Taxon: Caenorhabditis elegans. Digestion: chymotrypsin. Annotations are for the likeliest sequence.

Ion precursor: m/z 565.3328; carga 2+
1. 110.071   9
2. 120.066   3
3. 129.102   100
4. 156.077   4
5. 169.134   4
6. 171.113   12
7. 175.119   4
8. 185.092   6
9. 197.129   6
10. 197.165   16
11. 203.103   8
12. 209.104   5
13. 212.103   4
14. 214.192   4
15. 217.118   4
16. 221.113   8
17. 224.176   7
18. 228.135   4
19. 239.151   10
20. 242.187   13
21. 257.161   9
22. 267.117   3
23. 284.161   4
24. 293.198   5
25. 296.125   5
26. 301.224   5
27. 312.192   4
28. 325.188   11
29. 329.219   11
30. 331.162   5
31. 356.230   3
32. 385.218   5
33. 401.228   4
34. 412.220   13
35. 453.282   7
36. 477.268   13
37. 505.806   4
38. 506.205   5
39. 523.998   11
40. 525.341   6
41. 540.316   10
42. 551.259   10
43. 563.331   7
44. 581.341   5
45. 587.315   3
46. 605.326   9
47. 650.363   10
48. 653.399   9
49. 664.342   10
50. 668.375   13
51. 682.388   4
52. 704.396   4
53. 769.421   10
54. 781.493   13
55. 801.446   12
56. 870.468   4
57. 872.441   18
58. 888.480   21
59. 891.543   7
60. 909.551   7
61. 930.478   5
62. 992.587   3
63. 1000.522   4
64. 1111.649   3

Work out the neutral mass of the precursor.
(m/z − 1.00728) × 2 = 1128.651 Da.

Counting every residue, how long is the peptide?
The peptide has 10 residues.

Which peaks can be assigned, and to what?
ion	m/z
y1	120.07
y2	221.11
y4	477.27
y5	605.33
y6	704.40
y7	801.45
y7^2	401.23
y8	888.48
b2	242.19
b3	329.22
b5	525.34
b6	653.40
b7	781.49
b8	909.55
b9^2	505.81
y2-H2O	203.10
y3-H2O	331.16
y5-H2O	587.32
y8-H2O	870.47
b2-H2O	224.18
b3-NH3	312.19
b8-H2O	891.54
b9-H2O	992.59
a2	214.19
a3	301.22
int. SPV	284.16
int. PVQ	325.19
int. VQK	356.23
int. QKQ	385.22
int. SPVQ	412.22
int. PVQK	453.28
int. PVQKQ	581.34
int. PVQKQT	682.39

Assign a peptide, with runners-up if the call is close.
KISPVQKQTT
Assignment confidence: 99%
Close rivals: none found

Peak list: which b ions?
b2, b3, b5, b6, b7, b8 and b9.

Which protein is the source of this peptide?
Small ribosomal subunit protein uS5 (rps-2, P51403), residues 104 to 113.